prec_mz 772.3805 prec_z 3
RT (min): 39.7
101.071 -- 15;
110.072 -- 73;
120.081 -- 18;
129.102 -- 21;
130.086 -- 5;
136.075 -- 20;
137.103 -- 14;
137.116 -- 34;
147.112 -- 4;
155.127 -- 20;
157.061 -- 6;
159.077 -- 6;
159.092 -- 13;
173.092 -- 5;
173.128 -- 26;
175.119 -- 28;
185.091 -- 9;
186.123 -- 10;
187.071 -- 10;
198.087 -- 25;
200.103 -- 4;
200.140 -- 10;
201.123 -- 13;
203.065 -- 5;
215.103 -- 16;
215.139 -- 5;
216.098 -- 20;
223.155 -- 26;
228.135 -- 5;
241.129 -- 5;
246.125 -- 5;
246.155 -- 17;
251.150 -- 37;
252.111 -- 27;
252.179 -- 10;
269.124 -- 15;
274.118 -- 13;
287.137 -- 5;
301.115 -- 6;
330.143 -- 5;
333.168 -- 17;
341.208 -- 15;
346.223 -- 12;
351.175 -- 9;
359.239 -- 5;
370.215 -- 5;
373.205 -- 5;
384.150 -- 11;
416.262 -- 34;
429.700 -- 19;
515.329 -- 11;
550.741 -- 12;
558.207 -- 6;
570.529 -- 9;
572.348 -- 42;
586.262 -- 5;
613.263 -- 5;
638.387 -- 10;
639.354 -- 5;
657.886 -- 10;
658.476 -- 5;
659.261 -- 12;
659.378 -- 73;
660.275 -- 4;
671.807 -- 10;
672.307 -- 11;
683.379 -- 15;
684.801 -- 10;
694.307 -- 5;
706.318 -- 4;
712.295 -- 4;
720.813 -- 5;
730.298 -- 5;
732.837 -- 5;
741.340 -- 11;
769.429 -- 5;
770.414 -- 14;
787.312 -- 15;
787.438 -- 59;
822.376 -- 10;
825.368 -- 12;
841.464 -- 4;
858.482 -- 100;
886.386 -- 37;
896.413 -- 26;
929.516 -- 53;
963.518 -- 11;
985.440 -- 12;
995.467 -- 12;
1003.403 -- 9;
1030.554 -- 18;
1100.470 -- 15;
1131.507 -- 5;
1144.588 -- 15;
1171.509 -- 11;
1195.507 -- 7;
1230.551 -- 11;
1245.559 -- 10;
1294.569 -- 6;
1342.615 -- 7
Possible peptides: {"SWM[Oxidation]HTAGVVDANTAAQSGVGLAR": "firm"}
PTMs: oxidation on M3; Theoretical neutral mass: 2314.1124 Da; Mass error: +3.1 ppm; Intensity explained: 55%; Cleavages seen: 20 of 22; Source protein: Transcription factor COE3 (EBF3, Q9H4W6); Location: 29-51; Organism: Homo sapiens; Measured neutral mass: 2314.120 Da; Order not shown by the fragments: S1-W2, M3-H4
Peak labels: immonium Q 101.07 | immonium H 110.07 | internal DA-CO 159.08 | immonium W 159.09 | internal TA 173.09 | y1 175.12 | internal DA 187.07 | internal NT-H2O 198.09 | internal AQ 200.10 | internal VD 215.10 | internal NT 216.10 | internal AGV 228.14 | a2 246.13 | y2 246.16 | b2 274.12 | internal DAN 301.12 | y3 359.24 | y4 416.26 | y5 515.33 | b10 2+ 550.74 | b4 558.21 | y6 572.35 | b11 2+ 586.26 | b5 659.26 | y7 659.38 | b13-H2O 2+ 684.80 | b6-H2O 712.30 | b14-NH3 2+ 720.81 | b6 730.30 | y8-H2O 769.43 | y8-NH3 770.41 | b7 787.31 | y8 787.44 | y9-NH3 841.46 | y9 858.48 | b8 886.39 | y10 929.52 | b9 985.44 | y11 1030.55 | b10 1100.47 | y12 1144.59 | b11 1171.51

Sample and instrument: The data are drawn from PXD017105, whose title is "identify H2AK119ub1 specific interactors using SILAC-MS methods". The sample comes from Homo sapiens. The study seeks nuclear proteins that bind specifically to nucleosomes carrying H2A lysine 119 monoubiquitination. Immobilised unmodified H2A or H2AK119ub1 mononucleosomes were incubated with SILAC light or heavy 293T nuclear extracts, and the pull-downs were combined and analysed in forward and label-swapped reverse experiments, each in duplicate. Conditions of this sample: strain: HEK293T; material: nuclear extract pull-down; extract: mononucleosome pull-down, in-gel digest; bait: H2AK119ub1 mononucleosome and unmodified H2A mononucleosome mixed. The digestion used trypsin. Acquisition: HCD on Q Exactive.